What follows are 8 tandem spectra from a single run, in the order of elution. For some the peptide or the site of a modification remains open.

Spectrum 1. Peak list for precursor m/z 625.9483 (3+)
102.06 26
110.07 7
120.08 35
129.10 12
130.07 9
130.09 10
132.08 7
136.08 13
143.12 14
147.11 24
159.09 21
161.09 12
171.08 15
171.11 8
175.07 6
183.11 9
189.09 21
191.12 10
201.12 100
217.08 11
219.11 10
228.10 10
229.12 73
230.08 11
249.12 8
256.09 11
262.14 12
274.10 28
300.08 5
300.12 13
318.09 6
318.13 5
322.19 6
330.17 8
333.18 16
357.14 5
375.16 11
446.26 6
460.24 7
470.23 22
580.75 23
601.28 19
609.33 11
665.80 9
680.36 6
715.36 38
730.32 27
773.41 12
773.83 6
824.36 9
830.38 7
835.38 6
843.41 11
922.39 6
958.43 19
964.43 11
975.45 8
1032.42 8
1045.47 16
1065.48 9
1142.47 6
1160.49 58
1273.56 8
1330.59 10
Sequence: VETSEGLN(+0.98)SDLEMHADK
Match confidence: very high, 99%
Also possible: nothing close
Molecular formula: C76H122N20O33S
Precursor error: +1.4 ppm
Matched intensity: 69%
Protein's organism: Homo sapiens
Order taken from the database: V1-E2, S4-E5
Assigned peaks: a2 at 201.12 | b2 at 229.12 | y10 at 1160.49 | int. SEG at 274.10 | y6 at 730.32 | imm(E) at 102.06 | y1 at 147.11 | y10^2+ at 580.75 | y4 at 470.23 | int. TS at 189.09 | y5 at 601.28 | y8 at 958.43 | y9 at 1045.47 | y3 at 333.18 | int. TS-18 at 171.08 | int. GL-28 at 143.12 | int. ETS-18 at 300.12 | int. TS-28 at 161.09 | y2 at 262.14 | y1-18 at 129.10 | y7 at 843.41 | int. SE at 217.08 | int. SEG-18 at 256.09 | y1-17 at 130.09 | y12 at 1330.59 | y12^2+ at 665.80 | y15^2+ at 824.36 | y11 at 1273.56 | int. GL at 171.11 | b3 at 330.17 | imm(H) at 110.07 | int. N(+0.98)SD at 318.09 | y14^2+ at 773.83 | y10-18 at 1142.47 | int. ETS at 318.13 | int. N(+0.98)SD-18 at 300.08

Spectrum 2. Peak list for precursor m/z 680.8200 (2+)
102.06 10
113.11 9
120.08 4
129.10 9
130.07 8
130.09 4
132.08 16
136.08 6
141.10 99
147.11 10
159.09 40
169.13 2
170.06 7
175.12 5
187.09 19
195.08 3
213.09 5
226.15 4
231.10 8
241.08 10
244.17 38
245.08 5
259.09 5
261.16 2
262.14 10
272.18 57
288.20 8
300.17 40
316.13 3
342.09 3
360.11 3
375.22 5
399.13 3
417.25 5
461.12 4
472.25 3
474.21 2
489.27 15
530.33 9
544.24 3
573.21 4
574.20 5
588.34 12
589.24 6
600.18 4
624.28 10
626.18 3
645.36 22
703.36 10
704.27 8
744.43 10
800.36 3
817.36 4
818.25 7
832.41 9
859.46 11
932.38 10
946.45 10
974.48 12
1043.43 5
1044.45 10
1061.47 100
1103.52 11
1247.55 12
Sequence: IWN(+0.98)NEDVNLDK
Match confidence: high, 90%
Also possible: nothing close
Molecular formula: C59H89N15O22
Precursor error: -3.8 ppm
Matched intensity: 48%
Protein's organism: Homo sapiens
Order taken from the database: none
Assigned peaks: y9 at 1061.47 | a2 at 272.18 | imm(W) at 159.09 | b2 at 300.17 | y4 at 489.27 | y10 at 1247.55 | y5 at 588.34 | imm(E) at 102.06 | y1 at 147.11 | y9-17 at 1044.45 | y6 at 703.36 | y2 at 262.14 | y10^2+ at 624.28 | y8 at 946.45 | y1-18 at 129.10 | y7 at 832.41 | y3 at 375.22 | int. ED at 245.08 | y1-17 at 130.09 | y4-17 at 472.25
Another precursor seems to contribute: EEEDDVDLELR, charge 2, m/z 681.31; its peaks: y1 at 175.12 | b2 at 259.09 | y2 at 288.20 | y3 at 417.25 | y4 at 530.33 | y5 at 645.36 | y6 at 744.43 | y7 at 859.46 | y8 at 974.48 | y9 at 1103.52

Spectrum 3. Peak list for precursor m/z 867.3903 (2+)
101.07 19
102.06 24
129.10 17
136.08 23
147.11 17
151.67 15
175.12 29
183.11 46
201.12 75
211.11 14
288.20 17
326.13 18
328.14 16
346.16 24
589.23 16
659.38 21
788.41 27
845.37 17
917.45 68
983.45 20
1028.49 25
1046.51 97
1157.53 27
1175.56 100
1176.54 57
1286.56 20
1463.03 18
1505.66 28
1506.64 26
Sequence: EVN(+0.98)SQEEEEEELLR
Match confidence: high, 95%
Also possible: nothing close
Molecular formula: C70H112N18O33
Precursor error: +1.2 ppm
Matched intensity: 66%
Protein's organism: Homo sapiens
Order taken from the database: E1-V2, N3-Q5, E10-L12
Assigned peaks: y9 at 1175.56 | y8 at 1046.51 | a2 at 201.12 | y7 at 917.45 | y1 at 175.12 | y12 at 1505.66 | y6 at 788.41 | y9-18 at 1157.53 | y8-18 at 1028.49 | a1 at 102.06 | y5 at 659.38 | y10-17 at 1286.56 | imm(Q) at 101.07 | b3-18 at 326.13 | y2 at 288.20 | b2-18 at 211.11

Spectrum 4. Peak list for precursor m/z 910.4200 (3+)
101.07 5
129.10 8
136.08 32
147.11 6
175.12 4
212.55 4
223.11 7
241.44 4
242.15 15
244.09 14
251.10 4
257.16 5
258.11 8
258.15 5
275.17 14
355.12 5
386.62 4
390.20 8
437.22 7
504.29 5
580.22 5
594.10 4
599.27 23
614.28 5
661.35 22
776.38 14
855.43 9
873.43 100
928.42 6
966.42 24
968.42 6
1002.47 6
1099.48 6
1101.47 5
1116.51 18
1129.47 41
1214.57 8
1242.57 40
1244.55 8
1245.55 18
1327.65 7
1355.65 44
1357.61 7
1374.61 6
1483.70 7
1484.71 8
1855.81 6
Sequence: SYIDRDSEYLLQ(+0.98)ENEPDGTLDQK
Match confidence: low, 55%
Also possible: SYIDRDSEYLLQENEPDGTLDQK with an M+1 precursor (low, 40%)
Either deamidation, or the instrument picked a heavier isotope.
Protein's organism: Homo sapiens
Assigned peaks for the leading candidate: y8 at 873.43 | b11 at 1355.65 | b9 at 1129.47 | b10 at 1242.57 | imm(Y) at 136.08 | b8 at 966.42 | int. PDGTLD at 599.27 | y6 at 661.35 | y11 at 1245.55 | y10 at 1116.51 | int. EN at 244.09 | y7 at 776.38 | y2 at 275.17 | y8-18 at 855.43 | y3 at 390.20 | b12 at 1484.71 | y1-18 at 129.10 | a10 at 1214.57 | y8^2+ at 437.22 | a11 at 1327.65 | a2 at 223.11 | y10-17 at 1099.48 | y9 at 1002.47 | y1 at 147.11 | b16-18^2+ at 968.42 | y12 at 1374.61 | y2-18 at 257.16 | y11-18^2+ at 614.28 | y2-17 at 258.15 | imm(Q) at 101.07 | b2 at 251.10

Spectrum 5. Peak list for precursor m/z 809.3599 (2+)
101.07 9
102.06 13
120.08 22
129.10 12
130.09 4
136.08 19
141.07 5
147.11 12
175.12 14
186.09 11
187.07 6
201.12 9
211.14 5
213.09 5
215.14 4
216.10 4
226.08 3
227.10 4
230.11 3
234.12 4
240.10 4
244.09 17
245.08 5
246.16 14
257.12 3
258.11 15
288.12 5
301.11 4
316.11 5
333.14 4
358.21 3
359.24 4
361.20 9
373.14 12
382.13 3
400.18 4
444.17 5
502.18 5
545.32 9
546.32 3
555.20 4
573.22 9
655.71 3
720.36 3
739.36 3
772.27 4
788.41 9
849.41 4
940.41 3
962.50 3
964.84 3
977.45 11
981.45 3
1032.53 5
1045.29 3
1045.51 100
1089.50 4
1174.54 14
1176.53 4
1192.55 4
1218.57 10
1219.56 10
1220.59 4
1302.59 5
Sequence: AN(+0.98)EQEPC(+57.02)GWWLAR
Match confidence: very high, 99%
Also possible: nothing close
Molecular formula: C71H100N20O22S
Precursor error: +0.7 ppm
Matched intensity: 42%
Protein's organism: Homo sapiens
Order taken from the database: A1-N2, P6-W9
Assigned peaks: y8 at 1045.51 | y2 at 246.16 | y1 at 175.12 | y9 at 1174.54 | imm(E) at 102.06 | int. N(+0.98)EQ at 373.14 | imm(Q) at 101.07 | b5 at 573.22 | y4 at 545.32 | b2 at 187.07 | b3 at 316.11 | a3 at 288.12 | int. N(+0.98)EQE at 502.18 | y3 at 359.24 | b5-18 at 555.20

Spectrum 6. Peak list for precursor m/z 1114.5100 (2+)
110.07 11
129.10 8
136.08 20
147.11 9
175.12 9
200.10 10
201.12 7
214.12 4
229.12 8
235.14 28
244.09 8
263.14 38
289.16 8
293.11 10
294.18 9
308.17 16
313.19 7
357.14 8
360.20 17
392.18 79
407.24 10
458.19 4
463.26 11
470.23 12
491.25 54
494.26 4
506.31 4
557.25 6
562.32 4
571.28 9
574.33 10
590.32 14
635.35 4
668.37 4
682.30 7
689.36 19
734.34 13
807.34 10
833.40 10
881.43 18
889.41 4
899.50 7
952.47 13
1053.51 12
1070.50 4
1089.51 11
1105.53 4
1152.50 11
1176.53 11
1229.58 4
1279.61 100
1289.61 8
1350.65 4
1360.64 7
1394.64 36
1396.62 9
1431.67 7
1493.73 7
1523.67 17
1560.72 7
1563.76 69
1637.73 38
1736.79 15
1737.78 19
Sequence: VYEVVNEDPETAFC(+57.02)TLANR with an M+1 precursor
Match confidence: high, 90%
Also possible: nothing close
Molecular formula: C96H147N25O34S
Matched intensity: 64%
Protein's organism: Homo sapiens
Order taken from the database: V1-Y2, P9-E10, F13-C14, T15-L16
Assigned peaks: y11 at 1279.61 | b3 at 392.18 | b4 at 491.25 | y14 at 1637.73 | b2 at 263.14 | y12 at 1394.64 | a2 at 235.14 | imm(Y) at 136.08 | y15 13C at 1737.78 | y7 at 881.43 | y13 at 1523.67 | y3 at 360.20 | y15 at 1736.79 | b5 at 590.32 | y8 at 952.47 | y9 at 1053.51 | a4 at 463.26 | int. YE at 293.11 | y5 at 574.33 | b7 at 833.40 | y1 at 175.12 | int. EV at 229.12 | int. NE at 244.09 | y2 at 289.16 | int. VVN at 313.19 | int. EV-28 at 201.12 | int. VNED at 458.19 | int. VN at 214.12 | a5 at 562.32

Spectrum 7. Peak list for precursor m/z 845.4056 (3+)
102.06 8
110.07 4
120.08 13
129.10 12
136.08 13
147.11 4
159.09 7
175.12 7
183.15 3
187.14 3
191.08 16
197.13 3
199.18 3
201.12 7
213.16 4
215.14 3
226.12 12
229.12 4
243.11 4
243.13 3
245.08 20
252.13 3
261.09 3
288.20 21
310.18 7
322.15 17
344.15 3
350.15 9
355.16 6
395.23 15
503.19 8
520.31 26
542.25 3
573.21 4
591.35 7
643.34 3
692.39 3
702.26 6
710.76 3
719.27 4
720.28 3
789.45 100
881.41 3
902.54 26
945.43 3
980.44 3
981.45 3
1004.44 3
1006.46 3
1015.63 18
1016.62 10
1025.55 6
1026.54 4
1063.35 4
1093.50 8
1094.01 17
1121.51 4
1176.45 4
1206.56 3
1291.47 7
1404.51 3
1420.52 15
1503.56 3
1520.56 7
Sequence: MENQSENN(+0.98)DIDEVIIPTAPLYK
Match confidence: low, 50%
Also possible: MENQSEN(+0.98)NDIDEVIIPTAPLYK (low, 50%)
The fragments leave the site open.
Protein's organism: Homo sapiens
Assigned peaks for the leading candidate: y7 at 789.45 | y8 at 902.54 | y4 at 520.31 | int. DE at 245.08 | y9 at 1015.63 | b12 at 1420.52 | y7^2+ at 395.23 | imm(Y) at 136.08 | y1-18 at 129.10 | b4 at 503.19 | imm(E) at 102.06 | y2 at 310.18 | int. DI-28 at 201.12 | y5 at 591.35 | b11 at 1291.47 | int. DI at 229.12 | y1 at 147.11 | b6 at 719.27 | int. NQ at 243.11 | b10 at 1176.45 | int. VI at 213.16 | y6 at 692.39 | int. PTAPLY at 643.34 | int. N(+0.98)DI at 344.15 | b2 at 261.09

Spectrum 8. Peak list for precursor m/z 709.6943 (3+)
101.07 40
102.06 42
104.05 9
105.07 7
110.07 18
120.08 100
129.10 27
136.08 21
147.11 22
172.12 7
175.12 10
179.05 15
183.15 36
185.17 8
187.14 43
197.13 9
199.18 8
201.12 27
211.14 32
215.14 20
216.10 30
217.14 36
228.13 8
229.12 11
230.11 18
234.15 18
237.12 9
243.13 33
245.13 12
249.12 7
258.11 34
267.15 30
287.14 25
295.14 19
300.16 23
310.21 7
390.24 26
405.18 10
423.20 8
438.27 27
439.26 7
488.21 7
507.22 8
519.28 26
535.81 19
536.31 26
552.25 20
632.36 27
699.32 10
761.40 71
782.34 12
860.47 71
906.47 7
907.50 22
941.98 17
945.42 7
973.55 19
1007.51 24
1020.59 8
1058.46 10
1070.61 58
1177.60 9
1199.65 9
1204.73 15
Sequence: FFQEFTQEPLVEIEGVSK
Match confidence: very high, 99%
Also possible: nothing close
Molecular formula: C99H147N21O31
Precursor error: +1.8 ppm
Matched intensity: 67%
Protein's organism: Homo sapiens
Order taken from the database: T6-Q7, G15-V16
Assigned peaks: imm(F) at 120.08 | y7 at 761.40 | y8 at 860.47 | y10 at 1070.61 | imm(E) at 102.06 | imm(Q) at 101.07 | int. PL-28 at 183.15 | int. QE at 258.11 | int. EI at 243.13 | int. PL at 211.14 | a2 at 267.15 | y1-18 at 129.10 | int. VE-28 at 201.12 | y6 at 632.36 | y5 at 519.28 | y4 at 390.24 | int. IEG at 300.16 | y1 at 147.11 | b4 at 552.25 | int. EI-28 at 215.14 | y9 at 973.55 | y10^2+ at 535.81 | b2 at 295.14 | int. TQ at 230.11 | y2 at 234.15 | b6-18 at 782.34 | int. VE at 229.12 | b5 at 699.32 | int. FQE at 405.18 | y11 at 1199.65 | b3 at 423.20 | int. FT at 249.12 | int. PLV at 310.21

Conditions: The origin of the sample is Homo sapiens. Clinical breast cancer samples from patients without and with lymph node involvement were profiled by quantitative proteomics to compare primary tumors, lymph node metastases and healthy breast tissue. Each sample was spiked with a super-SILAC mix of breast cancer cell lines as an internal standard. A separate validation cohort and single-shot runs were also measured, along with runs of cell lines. Digest: trypsin. Fragmented by HCD.